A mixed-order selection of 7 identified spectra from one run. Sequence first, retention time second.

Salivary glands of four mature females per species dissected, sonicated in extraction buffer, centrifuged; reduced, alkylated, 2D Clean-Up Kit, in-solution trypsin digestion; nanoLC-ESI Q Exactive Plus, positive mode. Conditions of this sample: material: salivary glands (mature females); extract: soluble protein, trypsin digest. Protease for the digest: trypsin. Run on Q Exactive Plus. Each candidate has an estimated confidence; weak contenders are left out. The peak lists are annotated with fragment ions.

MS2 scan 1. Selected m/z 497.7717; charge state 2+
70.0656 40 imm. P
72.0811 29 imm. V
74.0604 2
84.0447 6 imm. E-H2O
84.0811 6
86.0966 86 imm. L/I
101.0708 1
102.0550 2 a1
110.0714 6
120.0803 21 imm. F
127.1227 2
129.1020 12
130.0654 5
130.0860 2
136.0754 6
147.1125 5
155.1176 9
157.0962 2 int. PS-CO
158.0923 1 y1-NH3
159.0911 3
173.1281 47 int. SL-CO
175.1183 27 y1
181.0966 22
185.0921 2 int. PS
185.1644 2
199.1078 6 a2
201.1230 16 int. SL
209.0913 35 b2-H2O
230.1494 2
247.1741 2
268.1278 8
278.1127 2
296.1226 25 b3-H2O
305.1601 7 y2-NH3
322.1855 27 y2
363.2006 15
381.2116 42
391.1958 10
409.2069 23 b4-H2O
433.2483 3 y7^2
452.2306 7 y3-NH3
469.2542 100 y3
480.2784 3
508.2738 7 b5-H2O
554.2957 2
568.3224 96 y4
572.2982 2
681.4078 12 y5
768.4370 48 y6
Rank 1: EPSLVFFR [near certain, 99%]
Retention time: 42.4 min

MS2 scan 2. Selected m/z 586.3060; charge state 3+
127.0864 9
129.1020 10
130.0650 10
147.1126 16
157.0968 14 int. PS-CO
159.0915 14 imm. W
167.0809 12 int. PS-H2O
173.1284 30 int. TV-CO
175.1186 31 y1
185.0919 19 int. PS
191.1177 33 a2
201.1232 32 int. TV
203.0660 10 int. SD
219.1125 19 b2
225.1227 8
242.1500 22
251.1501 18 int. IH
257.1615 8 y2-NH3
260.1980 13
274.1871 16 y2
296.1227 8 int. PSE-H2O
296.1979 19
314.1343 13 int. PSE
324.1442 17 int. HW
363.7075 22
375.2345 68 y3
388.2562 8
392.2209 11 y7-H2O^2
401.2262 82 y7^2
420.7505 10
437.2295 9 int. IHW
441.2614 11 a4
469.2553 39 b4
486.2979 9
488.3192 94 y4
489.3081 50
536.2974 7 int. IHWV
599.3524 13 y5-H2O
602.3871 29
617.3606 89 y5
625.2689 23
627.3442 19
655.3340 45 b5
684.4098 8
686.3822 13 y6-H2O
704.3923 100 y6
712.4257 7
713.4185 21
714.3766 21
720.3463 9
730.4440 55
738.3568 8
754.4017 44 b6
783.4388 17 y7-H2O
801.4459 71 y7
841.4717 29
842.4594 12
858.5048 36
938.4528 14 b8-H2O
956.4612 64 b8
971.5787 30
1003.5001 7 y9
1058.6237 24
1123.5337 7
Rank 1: AFIHWVSDPSEITVR [near certain, 99%]
Retention time: 41.3 min

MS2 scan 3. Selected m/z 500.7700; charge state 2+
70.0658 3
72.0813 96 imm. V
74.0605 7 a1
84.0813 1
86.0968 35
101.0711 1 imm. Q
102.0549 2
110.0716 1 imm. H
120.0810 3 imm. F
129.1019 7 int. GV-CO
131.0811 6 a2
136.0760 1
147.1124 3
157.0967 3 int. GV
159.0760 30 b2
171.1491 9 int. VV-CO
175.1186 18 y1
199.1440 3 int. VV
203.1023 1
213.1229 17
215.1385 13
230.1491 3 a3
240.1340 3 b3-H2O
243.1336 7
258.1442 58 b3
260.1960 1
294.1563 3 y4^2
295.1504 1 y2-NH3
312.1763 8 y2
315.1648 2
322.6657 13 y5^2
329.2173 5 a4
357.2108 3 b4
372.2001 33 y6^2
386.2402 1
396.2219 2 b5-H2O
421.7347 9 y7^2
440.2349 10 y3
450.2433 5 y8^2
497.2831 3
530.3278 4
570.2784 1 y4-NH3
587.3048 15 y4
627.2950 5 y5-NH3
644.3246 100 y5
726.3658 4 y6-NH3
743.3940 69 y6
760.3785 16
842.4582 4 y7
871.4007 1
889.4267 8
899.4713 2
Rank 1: TGVVGFQHR [near certain, 99%]
Retention time: 16.8 min

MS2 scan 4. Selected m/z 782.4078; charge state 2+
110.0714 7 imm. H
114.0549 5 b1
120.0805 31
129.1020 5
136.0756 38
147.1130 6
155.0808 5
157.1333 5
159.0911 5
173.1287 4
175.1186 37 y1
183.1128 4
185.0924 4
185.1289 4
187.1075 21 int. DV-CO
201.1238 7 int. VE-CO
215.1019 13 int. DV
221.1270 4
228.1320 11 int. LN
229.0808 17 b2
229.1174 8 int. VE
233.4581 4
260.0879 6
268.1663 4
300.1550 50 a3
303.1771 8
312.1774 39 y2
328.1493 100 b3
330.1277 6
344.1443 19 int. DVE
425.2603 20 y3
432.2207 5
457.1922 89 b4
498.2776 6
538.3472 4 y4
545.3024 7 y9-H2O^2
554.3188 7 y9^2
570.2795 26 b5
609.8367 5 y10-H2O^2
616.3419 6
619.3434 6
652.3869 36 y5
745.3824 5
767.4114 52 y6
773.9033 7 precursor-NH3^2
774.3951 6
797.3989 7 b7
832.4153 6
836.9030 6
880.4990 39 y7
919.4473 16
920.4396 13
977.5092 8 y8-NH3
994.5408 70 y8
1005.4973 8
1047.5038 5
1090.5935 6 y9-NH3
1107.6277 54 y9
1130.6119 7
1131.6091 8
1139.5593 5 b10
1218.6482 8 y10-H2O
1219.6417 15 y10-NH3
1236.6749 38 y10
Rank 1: [Acetyl]-ADVELNIDNLIHR [near certain, 99%]
Retention time: 50.4 min

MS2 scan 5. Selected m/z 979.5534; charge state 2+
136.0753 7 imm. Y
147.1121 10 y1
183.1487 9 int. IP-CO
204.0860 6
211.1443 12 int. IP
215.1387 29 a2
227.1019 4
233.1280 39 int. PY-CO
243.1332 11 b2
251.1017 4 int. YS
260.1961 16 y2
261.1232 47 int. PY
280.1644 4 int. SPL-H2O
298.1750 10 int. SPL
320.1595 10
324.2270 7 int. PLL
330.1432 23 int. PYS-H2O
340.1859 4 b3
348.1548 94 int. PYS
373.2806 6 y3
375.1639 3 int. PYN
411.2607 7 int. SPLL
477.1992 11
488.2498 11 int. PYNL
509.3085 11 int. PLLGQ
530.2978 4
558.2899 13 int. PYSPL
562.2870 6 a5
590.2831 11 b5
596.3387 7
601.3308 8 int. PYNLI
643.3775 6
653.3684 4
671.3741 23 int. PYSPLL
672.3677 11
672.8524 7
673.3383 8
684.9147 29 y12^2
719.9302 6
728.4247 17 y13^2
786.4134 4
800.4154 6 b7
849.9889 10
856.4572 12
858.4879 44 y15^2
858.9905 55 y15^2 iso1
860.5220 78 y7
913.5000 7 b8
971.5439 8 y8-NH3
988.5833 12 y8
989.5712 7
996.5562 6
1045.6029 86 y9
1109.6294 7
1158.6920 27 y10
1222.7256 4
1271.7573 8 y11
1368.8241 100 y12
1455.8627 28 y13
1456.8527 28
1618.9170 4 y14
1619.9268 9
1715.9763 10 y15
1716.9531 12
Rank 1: EIPYSPLLGQPYNLIIK [near certain, 98%]
Retention time: 55.4 min

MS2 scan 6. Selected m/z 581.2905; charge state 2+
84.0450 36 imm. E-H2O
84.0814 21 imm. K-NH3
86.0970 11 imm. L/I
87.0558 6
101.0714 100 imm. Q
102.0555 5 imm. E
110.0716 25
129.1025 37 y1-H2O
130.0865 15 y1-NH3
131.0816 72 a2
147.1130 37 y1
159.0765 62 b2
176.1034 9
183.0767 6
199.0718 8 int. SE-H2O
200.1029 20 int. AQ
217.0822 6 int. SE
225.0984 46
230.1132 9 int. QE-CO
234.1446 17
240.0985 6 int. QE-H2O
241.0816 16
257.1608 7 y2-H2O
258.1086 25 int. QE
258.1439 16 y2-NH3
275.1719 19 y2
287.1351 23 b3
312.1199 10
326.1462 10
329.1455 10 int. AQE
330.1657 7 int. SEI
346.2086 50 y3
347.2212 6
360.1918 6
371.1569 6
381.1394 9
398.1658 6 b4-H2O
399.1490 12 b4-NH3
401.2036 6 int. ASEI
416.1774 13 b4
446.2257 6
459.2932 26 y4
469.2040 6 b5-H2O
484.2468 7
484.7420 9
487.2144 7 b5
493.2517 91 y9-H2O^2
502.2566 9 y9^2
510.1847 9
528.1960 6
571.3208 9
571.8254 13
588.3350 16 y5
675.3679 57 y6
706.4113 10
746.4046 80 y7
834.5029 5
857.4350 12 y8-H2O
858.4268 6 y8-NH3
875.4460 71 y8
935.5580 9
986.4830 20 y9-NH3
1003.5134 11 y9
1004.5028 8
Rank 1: SAQEASEIAQK [near certain, 99%]
Retention time: 13.2 min

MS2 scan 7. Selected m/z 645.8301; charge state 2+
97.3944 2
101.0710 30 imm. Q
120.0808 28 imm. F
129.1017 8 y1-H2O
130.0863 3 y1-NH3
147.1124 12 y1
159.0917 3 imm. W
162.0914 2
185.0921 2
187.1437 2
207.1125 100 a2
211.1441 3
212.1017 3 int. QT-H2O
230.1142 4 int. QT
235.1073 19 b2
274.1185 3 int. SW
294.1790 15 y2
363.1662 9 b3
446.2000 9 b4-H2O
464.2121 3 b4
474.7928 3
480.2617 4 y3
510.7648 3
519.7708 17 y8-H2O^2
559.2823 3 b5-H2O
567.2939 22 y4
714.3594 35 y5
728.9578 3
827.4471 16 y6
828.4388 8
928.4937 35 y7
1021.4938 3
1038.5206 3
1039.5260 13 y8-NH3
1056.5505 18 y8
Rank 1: SFQTLFSWFK [near certain, 99%]
Retention time: 60.9 min